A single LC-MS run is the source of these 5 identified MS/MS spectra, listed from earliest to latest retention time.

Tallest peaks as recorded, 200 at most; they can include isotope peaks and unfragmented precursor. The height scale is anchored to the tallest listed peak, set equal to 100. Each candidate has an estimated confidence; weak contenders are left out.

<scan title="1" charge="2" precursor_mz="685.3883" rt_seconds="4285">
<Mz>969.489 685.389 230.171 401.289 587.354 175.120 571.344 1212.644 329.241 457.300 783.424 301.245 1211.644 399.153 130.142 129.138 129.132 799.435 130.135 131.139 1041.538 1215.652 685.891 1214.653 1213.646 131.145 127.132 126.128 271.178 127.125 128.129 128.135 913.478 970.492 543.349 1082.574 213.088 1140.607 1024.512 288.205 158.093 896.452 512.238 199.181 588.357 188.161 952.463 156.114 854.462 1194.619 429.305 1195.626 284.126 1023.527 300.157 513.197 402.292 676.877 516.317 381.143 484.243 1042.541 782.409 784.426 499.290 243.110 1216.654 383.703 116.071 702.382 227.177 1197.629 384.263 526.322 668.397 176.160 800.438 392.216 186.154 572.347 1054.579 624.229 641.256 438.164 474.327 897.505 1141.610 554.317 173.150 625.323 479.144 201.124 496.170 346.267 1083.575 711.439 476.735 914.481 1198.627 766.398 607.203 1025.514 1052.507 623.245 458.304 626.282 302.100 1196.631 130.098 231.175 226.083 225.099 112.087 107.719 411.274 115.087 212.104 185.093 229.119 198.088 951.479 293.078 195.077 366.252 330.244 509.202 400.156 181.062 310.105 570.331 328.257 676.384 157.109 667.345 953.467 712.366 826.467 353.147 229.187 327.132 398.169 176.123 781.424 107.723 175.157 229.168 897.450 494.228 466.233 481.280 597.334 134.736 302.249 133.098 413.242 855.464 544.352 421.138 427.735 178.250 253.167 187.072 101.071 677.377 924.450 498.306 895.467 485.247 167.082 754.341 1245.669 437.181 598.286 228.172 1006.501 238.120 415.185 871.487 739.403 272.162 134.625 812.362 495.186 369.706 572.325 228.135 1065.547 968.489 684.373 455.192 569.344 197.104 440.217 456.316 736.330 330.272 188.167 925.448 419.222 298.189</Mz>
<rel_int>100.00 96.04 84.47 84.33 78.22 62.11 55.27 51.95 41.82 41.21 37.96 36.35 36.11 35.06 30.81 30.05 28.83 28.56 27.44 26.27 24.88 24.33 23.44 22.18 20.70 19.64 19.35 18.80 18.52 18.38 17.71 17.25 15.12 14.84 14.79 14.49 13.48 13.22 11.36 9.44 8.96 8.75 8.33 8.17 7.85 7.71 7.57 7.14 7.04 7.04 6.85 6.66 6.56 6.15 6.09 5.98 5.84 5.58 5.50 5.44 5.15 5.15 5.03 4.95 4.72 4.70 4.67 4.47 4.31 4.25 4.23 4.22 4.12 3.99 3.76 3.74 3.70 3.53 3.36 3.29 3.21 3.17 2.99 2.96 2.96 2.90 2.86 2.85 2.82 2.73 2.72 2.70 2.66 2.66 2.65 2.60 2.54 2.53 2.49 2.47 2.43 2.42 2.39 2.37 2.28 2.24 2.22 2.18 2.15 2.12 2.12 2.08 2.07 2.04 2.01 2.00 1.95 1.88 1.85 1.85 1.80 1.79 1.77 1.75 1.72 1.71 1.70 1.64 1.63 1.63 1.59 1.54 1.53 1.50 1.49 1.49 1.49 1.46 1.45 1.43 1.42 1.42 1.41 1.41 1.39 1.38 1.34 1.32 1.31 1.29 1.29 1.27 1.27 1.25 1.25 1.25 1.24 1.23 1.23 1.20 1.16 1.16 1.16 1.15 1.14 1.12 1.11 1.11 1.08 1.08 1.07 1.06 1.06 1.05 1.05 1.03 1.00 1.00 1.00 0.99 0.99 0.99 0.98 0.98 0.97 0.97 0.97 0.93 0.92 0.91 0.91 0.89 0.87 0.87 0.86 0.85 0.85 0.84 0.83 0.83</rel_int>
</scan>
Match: [TMT6plex]-VQNPDADIIR (confidence 0.99)
Elemental formula: C56[13C]4H101N16[15N]O19 | Organism: Desulfitobacterium hafniense | Neutral mass: 1368.762 Da | Order taken from the database: none
Marked peaks: 969.489 (b7) | 685.389 (parent++) | 230.171 (intact tag) | 401.289 (y3) | 587.354 (y5) | 175.120 (y1) | 571.344 (b3) | 329.241 (b1) | 457.300 (b2) | 783.424 (b5) | 301.245 (a1) | 399.153 (internal-PDAD) | 130.142 (tag reporter) | 129.138 (tag reporter) | 129.132 (tag reporter) | 799.435 (y7) | 130.135 (tag reporter) | 131.139 (tag reporter) | 1041.538 (y9) | 685.891 (parent++ isotope) | 131.145 (tag reporter) | 127.132 (tag reporter) | 126.128 (tag reporter) | 271.178 (y2-NH3) | 127.125 (tag reporter) | 128.129 (tag reporter) | 128.135 (tag reporter) | 913.478 (y8) | 970.492 (b7 isotope) | 543.349 (a3) | 1082.574 (b8) | 213.088 (internal-PD) | 1024.512 (y9-NH3) | 288.205 (y2) | 158.093 (y1-NH3) | 896.452 (y8-NH3) | 512.238 (internal-PDADI) | 199.181 (internal-II-CO) | 588.357 (y5 isotope) | 952.463 (b7-NH3) | 854.462 (b6) | 429.305 (a2) | 284.126 (internal-PDA) | 1023.527 (y9-H2O) | 300.157 (internal-ADI) | 402.292 (y3 isotope) | 676.877 (parent-NH3++) | 516.317 (y4) | 1042.541 (y9 isotope) | 782.409 (y7-NH3) | 784.426 (b5 isotope) | 499.290 (y4-NH3) | 243.110 (internal-QN) | 702.382 (y6) | 227.177 (internal-II) | 384.263 (y3-NH3) | 668.397 (b4) | 800.438 (y7 isotope) | 572.347 (b3 isotope) | 1054.579 (a8) | 554.317 (b3-NH3) | 625.323 (internal-PDADII) | 201.124 (internal-DI-CO) | 1083.575 (b8 isotope) | 914.481 (y8 isotope) | 766.398 (b5-NH3) | 1025.514 (y9-NH3 isotope) | 458.304 (b2 isotope) | 302.100 (internal-DAD) | 231.175 (intact tag isotope) | 112.087 (imm. R-NH3) | 212.104 (internal-NP) | 185.093 (internal-PD-CO) | 229.119 (internal-DI) | 951.479 (b7-H2O) | 330.244 (b1 isotope) | 400.156 (internal-PDAD isotope) | 570.331 (y5-NH3) | 676.384 (parent-H2O++) | 157.109 (y1-H2O) | 953.467 (b7-NH3 isotope) | 826.467 (a6) | 327.132 (internal-NPD) | 398.169 (internal-NPDA) | 176.123 (y1 isotope) | 781.424 (y7-H2O) | 897.450 (y8-NH3 isotope) | 302.249 (a1 isotope) | 413.242 (internal-ADII) | 855.464 (b6 isotope) | 544.352 (a3 isotope) | 187.072 (internal-DA) | 101.071 (imm. Q) | 677.377 (parent-NH3++ isotope) | 498.306 (y4-H2O) | 895.467 (y8-H2O) | 415.185 (internal-DADI) | 1065.547 (b8-NH3) | 455.192 (internal-QNPD) | 569.344 (y5-H2O)

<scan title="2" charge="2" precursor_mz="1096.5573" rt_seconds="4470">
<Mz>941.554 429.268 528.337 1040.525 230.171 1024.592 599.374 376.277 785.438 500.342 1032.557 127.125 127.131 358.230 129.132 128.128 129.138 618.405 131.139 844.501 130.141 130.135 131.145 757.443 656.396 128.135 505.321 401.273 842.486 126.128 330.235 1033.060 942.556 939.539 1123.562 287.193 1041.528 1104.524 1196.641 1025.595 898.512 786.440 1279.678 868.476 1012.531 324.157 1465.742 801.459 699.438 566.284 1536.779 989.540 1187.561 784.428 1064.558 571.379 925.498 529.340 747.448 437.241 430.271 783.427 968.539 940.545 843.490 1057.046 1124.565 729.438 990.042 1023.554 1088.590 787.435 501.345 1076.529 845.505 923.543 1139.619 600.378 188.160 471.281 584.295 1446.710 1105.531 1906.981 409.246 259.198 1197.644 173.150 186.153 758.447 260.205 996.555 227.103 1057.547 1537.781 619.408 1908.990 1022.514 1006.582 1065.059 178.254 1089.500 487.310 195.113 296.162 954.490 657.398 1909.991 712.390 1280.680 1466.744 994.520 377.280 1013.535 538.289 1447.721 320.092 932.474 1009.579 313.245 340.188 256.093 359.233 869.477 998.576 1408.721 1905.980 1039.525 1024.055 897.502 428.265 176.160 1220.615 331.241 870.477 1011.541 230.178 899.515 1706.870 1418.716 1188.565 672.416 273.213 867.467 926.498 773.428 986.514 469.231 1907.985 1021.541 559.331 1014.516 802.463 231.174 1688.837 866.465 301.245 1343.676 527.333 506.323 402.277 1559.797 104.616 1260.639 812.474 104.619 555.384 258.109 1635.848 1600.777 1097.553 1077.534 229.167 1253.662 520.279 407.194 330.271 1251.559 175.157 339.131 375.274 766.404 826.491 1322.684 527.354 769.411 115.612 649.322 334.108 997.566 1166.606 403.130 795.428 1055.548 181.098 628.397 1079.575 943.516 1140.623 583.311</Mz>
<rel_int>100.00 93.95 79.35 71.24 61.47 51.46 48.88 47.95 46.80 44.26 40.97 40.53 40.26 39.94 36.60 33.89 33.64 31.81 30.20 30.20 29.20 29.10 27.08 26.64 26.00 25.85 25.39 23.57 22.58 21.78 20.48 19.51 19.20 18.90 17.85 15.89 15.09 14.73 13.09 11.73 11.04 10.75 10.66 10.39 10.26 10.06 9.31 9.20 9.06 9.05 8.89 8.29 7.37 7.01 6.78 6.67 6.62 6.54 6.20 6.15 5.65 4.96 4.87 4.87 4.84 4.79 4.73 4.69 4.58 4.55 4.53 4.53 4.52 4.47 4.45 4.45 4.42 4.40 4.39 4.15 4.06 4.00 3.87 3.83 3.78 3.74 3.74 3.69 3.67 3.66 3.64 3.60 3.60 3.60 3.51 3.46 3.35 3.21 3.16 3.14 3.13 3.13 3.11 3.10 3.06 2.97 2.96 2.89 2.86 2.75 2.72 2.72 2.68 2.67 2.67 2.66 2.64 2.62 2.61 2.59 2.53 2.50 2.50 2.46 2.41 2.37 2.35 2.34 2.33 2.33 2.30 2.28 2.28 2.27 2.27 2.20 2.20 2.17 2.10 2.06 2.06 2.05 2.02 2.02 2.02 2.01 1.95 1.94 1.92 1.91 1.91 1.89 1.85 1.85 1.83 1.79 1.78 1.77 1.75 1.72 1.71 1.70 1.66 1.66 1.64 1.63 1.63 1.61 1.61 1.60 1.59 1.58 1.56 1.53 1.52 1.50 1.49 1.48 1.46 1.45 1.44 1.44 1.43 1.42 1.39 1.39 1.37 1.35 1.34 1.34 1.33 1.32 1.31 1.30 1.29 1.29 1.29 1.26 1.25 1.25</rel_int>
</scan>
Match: [TMT6plex]-GAAVAGEM[Oxidation]GDM[Oxidation]PPELEK[TMT6plex] (confidence 0.99)
Elemental formula: C87[13C]8H156N20[15N]2O32S2 | Organism: Desulfitobacterium hafniense | Neutral mass: 2191.100 Da | Order taken from the database: G9-D10
Marked peaks: 941.554 (y6) | 429.268 (b3) | 528.337 (b4) | 1040.525 (b10-CH4SO) | 230.171 (intact tag) | 1024.592 (y7-CH4SO) | 599.374 (b5) | 376.277 (y1) | 785.438 (b7) | 500.342 (a4) | 127.125 (tag reporter) | 127.131 (tag reporter) | 358.230 (b2) | 129.132 (tag reporter) | 128.128 (tag reporter) | 129.138 (tag reporter) | 618.405 (y3) | 131.139 (tag reporter) | 844.501 (y5) | 130.141 (tag reporter) | 130.135 (tag reporter) | 131.145 (tag reporter) | 757.443 (a7) | 656.396 (b6) | 128.135 (tag reporter) | 505.321 (y2) | 401.273 (a3) | 126.128 (tag reporter) | 330.235 (a2) | 942.556 (y6 isotope) | 287.193 (b1) | 1041.528 (b10-CH4SO isotope) | 1104.524 (b10) | 1196.641 (y9-CH4SO) | 1025.595 (y7-CH4SO isotope) | 786.440 (b7 isotope) | 868.476 (b8-CH4SO) | 324.157 (internal-PPE) | 566.284 (internal-PPELE) | 1187.561 (b11-CH4SO) | 1064.558 (parent-CH4SO++) | 571.379 (a5) | 925.498 (b9-CH4SO) | 529.340 (b4 isotope) | 747.448 (y4) | 437.241 (internal-PPEL) | 430.271 (b3 isotope) | 729.438 (y4-H2O) | 1088.590 (y7) | 501.345 (a4 isotope) | 1076.529 (a10) | 845.505 (y5 isotope) | 923.543 (y6-H2O) | 1139.619 (y8-CH4SO) | 600.378 (b5 isotope) | 1105.531 (b10 isotope) | 259.198 (a1) | 1197.644 (y9-CH4SO isotope) | 758.447 (a7 isotope) | 227.103 (internal-PE) | 619.408 (y3 isotope) | 1065.059 (parent-CH4SO++ isotope) | 487.310 (y2-H2O) | 195.113 (internal-PP) | 657.398 (b6 isotope) | 377.280 (y1 isotope) | 320.092 (internal-M[Oxidation]GD) | 932.474 (b8) | 340.188 (internal-PEL) | 359.233 (b2 isotope) | 869.477 (b8-CH4SO isotope) | 331.241 (a2 isotope) | 870.477 (b8-CH4SO 2nd isotope) | 1188.565 (b11-CH4SO isotope) | 926.498 (b9-CH4SO isotope) | 469.231 (internal-PELE) | 231.174 (intact tag isotope) | 1343.676 (y10-CH4SO) | 506.323 (y2 isotope) | 402.277 (a3 isotope) | 1260.639 (y9) | 258.109 (internal-AGE) | 1600.777 (y13-CH4SO) | 1077.534 (a10 isotope) | 1251.559 (b11) | 826.491 (y5-H2O) | 334.108 (internal-GEM[Oxidation]) | 628.397 (a6) | 1140.623 (y8-CH4SO isotope)

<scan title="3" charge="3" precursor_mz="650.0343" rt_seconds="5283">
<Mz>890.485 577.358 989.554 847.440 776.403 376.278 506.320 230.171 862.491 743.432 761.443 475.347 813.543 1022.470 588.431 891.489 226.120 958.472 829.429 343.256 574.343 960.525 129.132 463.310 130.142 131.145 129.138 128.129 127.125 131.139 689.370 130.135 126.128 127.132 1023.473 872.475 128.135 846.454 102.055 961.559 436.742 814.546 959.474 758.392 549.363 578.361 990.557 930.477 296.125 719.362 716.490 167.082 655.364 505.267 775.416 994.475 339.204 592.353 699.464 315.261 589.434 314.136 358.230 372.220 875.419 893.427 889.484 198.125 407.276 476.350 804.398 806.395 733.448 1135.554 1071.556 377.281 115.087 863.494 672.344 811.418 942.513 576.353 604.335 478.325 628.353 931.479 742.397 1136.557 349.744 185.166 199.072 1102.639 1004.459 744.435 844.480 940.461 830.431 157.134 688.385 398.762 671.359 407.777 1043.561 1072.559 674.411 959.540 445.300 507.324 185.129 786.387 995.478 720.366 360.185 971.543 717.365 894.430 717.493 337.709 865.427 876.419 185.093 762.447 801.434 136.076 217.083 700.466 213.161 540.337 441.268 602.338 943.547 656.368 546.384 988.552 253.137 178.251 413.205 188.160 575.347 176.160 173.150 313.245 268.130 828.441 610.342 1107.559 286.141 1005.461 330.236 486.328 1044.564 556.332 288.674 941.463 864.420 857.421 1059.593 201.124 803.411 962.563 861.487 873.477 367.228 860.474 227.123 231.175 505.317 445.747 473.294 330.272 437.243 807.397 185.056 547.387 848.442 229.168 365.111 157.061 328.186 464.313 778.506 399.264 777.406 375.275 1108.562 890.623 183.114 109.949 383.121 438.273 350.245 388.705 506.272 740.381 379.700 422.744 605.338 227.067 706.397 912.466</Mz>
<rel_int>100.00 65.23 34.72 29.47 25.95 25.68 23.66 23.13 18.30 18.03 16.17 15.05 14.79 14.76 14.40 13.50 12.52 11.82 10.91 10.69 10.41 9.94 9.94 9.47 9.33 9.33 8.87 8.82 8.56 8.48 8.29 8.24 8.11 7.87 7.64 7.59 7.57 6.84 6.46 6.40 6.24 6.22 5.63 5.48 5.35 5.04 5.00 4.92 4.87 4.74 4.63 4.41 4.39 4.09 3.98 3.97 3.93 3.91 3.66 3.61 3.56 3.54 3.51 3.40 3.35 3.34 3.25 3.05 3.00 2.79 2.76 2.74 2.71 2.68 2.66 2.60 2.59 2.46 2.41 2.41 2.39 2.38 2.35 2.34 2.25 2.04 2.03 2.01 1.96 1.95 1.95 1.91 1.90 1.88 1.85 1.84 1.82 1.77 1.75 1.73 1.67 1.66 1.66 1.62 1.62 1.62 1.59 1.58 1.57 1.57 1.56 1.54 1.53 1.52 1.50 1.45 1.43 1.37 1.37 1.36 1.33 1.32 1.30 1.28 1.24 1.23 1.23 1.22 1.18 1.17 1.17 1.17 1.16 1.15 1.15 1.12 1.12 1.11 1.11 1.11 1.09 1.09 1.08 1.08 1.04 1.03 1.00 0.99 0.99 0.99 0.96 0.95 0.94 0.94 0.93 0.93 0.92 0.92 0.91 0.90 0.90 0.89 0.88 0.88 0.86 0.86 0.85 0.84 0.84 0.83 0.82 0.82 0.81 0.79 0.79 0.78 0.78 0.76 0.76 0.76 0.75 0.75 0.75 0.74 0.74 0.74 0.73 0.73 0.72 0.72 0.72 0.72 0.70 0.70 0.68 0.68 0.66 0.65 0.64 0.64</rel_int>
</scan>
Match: [TMT6plex]-QM[Oxidation]VDSSEIPQLVK[TMT6plex] (confidence 0.99)
Elemental formula: C79[13C]8H148N18[15N]2O27S | Organism: Desulfitobacterium hafniense | Neutral mass: 1947.081 Da | Order taken from the database: none
Marked peaks: 376.278 (y1) | 230.171 (intact tag) | 475.347 (y2) | 813.543 (y5) | 1022.470 (b7) | 588.431 (y3) | 958.472 (b7-CH4SO) | 829.429 (b6-CH4SO) | 129.132 (tag reporter) | 130.142 (tag reporter) | 131.145 (tag reporter) | 129.138 (tag reporter) | 128.129 (tag reporter) | 127.125 (tag reporter) | 131.139 (tag reporter) | 130.135 (tag reporter) | 126.128 (tag reporter) | 127.132 (tag reporter) | 1023.473 (b7 isotope) | 128.135 (tag reporter) | 102.055 (imm. E) | 814.546 (y5 isotope) | 959.474 (b7-CH4SO isotope) | 719.362 (b4) | 716.490 (y4) | 655.364 (b4-CH4SO) | 505.267 (b2) | 994.475 (a7) | 699.464 (y4-NH3) | 589.434 (y3 isotope) | 358.230 (b1) | 875.419 (b6-H2O) | 893.427 (b6) | 407.276 (y5++) | 476.350 (y2 isotope) | 806.395 (b5) | 1135.554 (b8) | 1071.556 (b8-CH4SO) | 377.281 (y1 isotope) | 604.335 (b3) | 742.397 (b5-CH4SO) | 1136.557 (b8 isotope) | 1004.459 (b7-H2O) | 830.431 (b6-CH4SO isotope) | 398.762 (y5-NH3++) | 407.777 (y5++ isotope) | 1072.559 (b8-CH4SO isotope) | 995.478 (a7 isotope) | 720.366 (b4 isotope) | 894.430 (b6 isotope) | 717.493 (y4 isotope) | 865.427 (a6) | 876.419 (b6-H2O isotope) | 700.466 (y4-NH3 isotope) | 540.337 (b3-CH4SO) | 441.268 (b2-CH4SO) | 656.368 (b4-CH4SO isotope) | 1107.559 (a8) | 1005.461 (b7-H2O isotope) | 330.236 (a1) | 231.175 (intact tag isotope) | 807.397 (b5 isotope) | 399.264 (y5-NH3++ isotope) | 1108.562 (a8 isotope) | 506.272 (b2 isotope) | 605.338 (b3 isotope)

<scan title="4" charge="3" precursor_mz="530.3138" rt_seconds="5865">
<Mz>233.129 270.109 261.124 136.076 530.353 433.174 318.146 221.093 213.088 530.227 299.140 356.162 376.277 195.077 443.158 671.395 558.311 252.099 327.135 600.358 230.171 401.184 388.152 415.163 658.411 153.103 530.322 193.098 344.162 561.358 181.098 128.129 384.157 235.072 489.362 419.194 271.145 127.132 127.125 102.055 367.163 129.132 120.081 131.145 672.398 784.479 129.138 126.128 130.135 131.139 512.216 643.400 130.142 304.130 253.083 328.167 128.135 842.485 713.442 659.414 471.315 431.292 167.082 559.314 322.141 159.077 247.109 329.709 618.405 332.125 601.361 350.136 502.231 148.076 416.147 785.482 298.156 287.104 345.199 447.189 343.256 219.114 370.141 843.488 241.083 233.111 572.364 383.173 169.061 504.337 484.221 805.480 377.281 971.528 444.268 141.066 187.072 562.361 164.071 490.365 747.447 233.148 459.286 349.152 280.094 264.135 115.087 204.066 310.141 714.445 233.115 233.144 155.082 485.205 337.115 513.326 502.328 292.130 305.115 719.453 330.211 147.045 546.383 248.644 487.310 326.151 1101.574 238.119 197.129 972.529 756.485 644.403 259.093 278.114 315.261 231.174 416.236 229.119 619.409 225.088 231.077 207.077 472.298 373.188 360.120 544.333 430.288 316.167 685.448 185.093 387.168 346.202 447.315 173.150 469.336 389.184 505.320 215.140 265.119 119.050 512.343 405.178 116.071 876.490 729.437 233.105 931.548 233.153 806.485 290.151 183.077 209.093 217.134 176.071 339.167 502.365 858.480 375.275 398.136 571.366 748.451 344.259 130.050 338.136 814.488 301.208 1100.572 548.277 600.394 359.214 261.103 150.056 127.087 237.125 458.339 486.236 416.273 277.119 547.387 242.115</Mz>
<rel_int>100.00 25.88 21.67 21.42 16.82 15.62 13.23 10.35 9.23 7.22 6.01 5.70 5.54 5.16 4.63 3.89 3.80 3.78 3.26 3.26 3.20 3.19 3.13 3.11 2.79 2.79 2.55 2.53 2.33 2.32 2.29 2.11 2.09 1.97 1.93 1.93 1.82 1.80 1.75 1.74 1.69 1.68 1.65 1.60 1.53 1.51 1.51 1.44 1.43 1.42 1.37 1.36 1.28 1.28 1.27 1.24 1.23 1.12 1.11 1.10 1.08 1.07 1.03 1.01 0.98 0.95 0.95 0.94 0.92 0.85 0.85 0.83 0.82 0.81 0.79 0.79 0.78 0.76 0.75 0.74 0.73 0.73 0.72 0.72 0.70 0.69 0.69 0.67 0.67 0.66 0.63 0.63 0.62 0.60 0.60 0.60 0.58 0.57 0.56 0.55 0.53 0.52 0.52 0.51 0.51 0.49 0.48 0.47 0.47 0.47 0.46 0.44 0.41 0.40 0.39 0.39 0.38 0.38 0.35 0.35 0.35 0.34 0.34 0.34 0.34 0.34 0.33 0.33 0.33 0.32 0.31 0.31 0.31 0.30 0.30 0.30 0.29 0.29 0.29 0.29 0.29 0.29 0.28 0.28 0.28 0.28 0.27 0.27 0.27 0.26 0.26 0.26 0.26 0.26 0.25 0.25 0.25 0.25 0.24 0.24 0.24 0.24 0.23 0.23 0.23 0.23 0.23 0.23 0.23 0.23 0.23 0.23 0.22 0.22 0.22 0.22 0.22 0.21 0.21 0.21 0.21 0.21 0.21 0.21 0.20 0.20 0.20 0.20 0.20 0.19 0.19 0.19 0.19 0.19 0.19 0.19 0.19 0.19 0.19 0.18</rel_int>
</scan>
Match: [TMT6plex]-LQELEEEIK[TMT6plex] (confidence 0.90)
Elemental formula: C65[13C]8H123N13[15N]2O23 | Organism: Desulfitobacterium hafniense | Neutral mass: 1587.920 Da | Order taken from the database: none
Marked peaks: 376.277 (y1) | 600.358 (b3) | 230.171 (intact tag) | 128.129 (tag reporter) | 489.362 (y2) | 127.132 (tag reporter) | 127.125 (tag reporter) | 102.055 (imm. E) | 129.132 (tag reporter) | 131.145 (tag reporter) | 129.138 (tag reporter) | 126.128 (tag reporter) | 130.135 (tag reporter) | 131.139 (tag reporter) | 130.142 (tag reporter) | 128.135 (tag reporter) | 842.485 (b5) | 713.442 (b4) | 471.315 (b2) | 618.405 (y3) | 601.361 (b3 isotope) | 343.256 (b1) | 843.488 (b5 isotope) | 572.364 (a3) | 377.281 (y1 isotope) | 971.528 (b6) | 490.365 (y2 isotope) | 747.447 (y4) | 714.445 (b4 isotope) | 972.529 (b6 isotope) | 315.261 (a1) | 231.174 (intact tag isotope) | 619.409 (y3 isotope) | 685.448 (a4) | 876.490 (y5) | 729.437 (y4-H2O) | 858.480 (y5-H2O) | 748.451 (y4 isotope) | 344.259 (b1 isotope) | 814.488 (a5) | 1100.572 (b7) | 600.394 (y3-H2O)

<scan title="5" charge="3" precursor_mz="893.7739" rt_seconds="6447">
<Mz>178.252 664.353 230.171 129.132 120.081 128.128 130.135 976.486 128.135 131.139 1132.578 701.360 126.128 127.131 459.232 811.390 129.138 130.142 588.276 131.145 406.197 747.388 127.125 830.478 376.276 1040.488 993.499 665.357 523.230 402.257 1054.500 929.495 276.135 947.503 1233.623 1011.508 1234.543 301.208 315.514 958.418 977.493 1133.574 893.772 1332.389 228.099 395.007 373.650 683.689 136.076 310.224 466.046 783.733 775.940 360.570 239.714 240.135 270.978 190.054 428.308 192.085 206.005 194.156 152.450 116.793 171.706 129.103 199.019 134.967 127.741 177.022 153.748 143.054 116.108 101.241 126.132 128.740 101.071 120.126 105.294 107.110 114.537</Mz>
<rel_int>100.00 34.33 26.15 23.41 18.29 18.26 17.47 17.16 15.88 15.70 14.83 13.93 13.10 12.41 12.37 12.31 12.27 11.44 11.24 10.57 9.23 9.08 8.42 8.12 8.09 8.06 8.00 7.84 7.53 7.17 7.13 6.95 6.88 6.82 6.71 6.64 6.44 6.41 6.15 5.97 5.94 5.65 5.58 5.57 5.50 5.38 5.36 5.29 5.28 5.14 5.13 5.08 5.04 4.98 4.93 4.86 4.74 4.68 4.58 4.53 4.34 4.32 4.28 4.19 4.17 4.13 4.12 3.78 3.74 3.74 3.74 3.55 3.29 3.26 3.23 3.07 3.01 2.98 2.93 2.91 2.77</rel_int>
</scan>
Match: [TMT6plex]-ATFDM[Oxidation]LSLGNSTGVFQLESGGM[Oxidation]R (confidence 0.90)
Elemental formula: C111[13C]4H184N29[15N]O39S2 | Organism: Desulfitobacterium hafniense | Neutral mass: 2678.300 Da | Order taken from the database: F3-D4, L6-S7, L8-V14, F15-E18, S19-R23
Marked peaks: 664.353 (b4) | 230.171 (intact tag) | 129.132 (tag reporter) | 120.081 (imm. F) | 128.128 (tag reporter) | 130.135 (tag reporter) | 976.486 (y9-CH4SO) | 128.135 (tag reporter) | 131.139 (tag reporter) | 1132.578 (y11-CH4SO) | 701.360 (y7-CH4SO) | 126.128 (tag reporter) | 127.131 (tag reporter) | 459.232 (y5-CH4SO) | 811.390 (b5) | 129.138 (tag reporter) | 130.142 (tag reporter) | 588.276 (y6-CH4SO) | 131.145 (tag reporter) | 747.388 (b5-CH4SO) | 127.125 (tag reporter) | 1040.488 (y9) | 993.499 (b7-H2O) | 665.357 (b4 isotope) | 523.230 (y5) | 402.257 (b2) | 947.503 (b7-CH4SO) | 1233.623 (y12-CH4SO) | 1011.508 (b7) | 301.208 (b1) | 977.493 (y9-CH4SO isotope) | 1133.574 (y11-CH4SO isotope) | 893.772 (parent+++) | 126.132 (tag reporter) | 101.071 (imm. Q)

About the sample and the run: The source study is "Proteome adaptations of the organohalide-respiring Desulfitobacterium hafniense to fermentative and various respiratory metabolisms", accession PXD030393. The specimen is from Desulfitobacterium hafniense DCB-2. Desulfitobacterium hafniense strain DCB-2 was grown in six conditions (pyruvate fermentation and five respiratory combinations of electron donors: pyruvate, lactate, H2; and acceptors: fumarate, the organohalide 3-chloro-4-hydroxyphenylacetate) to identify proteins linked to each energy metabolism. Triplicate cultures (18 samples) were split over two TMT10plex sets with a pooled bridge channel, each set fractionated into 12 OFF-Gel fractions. The digestion used trypsin. Mass spectrometer: Orbitrap Fusion Lumos. Fragmentation method: HCD.